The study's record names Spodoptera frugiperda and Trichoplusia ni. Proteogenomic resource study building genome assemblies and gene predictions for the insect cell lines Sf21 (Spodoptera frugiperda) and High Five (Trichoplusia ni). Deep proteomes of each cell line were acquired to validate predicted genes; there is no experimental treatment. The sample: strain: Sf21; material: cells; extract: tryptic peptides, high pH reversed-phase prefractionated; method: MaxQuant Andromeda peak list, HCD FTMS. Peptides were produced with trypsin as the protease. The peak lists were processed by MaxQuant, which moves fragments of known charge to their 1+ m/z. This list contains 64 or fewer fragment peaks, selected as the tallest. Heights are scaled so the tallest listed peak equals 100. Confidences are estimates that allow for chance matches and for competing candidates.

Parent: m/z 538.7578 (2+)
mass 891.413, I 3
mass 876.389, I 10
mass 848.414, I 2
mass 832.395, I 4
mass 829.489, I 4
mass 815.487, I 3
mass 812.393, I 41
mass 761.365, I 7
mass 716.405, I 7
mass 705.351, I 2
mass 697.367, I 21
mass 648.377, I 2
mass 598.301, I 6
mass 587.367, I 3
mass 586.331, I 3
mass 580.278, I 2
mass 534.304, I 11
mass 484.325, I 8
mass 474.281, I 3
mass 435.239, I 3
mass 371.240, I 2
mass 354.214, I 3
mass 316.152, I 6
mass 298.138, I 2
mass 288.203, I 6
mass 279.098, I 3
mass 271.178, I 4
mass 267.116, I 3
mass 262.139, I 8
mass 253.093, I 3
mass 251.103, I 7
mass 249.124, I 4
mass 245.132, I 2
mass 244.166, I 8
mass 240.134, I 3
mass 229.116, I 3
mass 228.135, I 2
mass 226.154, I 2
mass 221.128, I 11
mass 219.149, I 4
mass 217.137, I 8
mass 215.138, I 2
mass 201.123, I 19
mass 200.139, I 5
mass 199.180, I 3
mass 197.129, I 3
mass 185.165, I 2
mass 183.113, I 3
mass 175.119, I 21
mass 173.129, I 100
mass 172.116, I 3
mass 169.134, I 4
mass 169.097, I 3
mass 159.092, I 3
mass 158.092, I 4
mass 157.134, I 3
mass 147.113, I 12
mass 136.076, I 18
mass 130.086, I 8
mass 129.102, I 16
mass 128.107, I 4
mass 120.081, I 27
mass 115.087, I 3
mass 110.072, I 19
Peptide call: SLDYYM[+15.9949]LR (99%)
Formula: C48H73N11O15S
Calculated monoisotopic mass: 1075.5008 Da
Explained intensity: 54%
Cleavages seen: 6 of 7
Observed mass: 1075.501 Da
Order not shown by the fragments: S1-L2
Interpreted peaks: 136.076 -> imm. Y, 158.092 -> y1-NH3+, 173.129 -> a2+, 175.119 -> y1+, 183.113 -> b2-H2O+, 201.123 -> b2+, 271.178 -> y2-NH3+, 288.203 -> y2+, 298.138 -> b3-H2O+, 316.152 -> b3+, 371.240 -> y3-CH4SO+, 435.239 -> y3+, 534.304 -> y4-CH4SO+, 598.301 -> y4+, 697.367 -> y5-CH4SO+, 761.365 -> y5+, 812.393 -> y6-CH4SO+, 876.389 -> y6+